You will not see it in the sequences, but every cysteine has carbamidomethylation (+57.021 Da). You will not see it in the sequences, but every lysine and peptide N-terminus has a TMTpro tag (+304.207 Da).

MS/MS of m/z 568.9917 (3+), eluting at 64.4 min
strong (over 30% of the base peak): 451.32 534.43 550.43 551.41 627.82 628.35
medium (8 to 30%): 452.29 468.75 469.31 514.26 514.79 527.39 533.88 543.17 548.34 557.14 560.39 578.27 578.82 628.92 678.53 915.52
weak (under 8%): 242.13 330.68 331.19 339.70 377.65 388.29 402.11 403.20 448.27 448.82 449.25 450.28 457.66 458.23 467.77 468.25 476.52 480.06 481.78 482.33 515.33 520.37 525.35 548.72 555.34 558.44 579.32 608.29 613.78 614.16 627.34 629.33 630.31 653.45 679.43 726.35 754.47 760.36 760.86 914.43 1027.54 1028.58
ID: NAYTCLQVK
Certainty: 99%
Mods: only the fixed ones | Chemical formula: C63[13C]14H127N15[15N]4O21S | Calculated monoisotopic mass: 1703.9526 Da | Error: +0.4 ppm | Intensity explained: 35% | Bonds covered: 6 of 8 | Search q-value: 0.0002 | Protein match: Uncharacterized protein (KY5_5699, A0A291QGR9) | Organism: Streptomyces formicae | Residues whose order the peaks leave open: N1-Y3
Ions assigned: y1 at 451.32; y1 13C at 452.29; y5^2+ at 476.52; b6^2+ at 514.26; y2 at 550.43; b7^2+ at 578.27; b8^2+ at 627.82; b3 at 653.45; y3 at 678.53; y3 13C at 679.43; b4 at 754.47; b5 at 914.43; b6 at 1027.54

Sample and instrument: Biological source: Streptomyces formicae. Sample details: material: whole-cell biomass; medium: SFM agar; time: 5 days growth. The digest was prepared with trypsin. Instrument and fragmentation method: Orbitrap Eclipse, CID. Fragment m/z values are accurate only to about 0.5.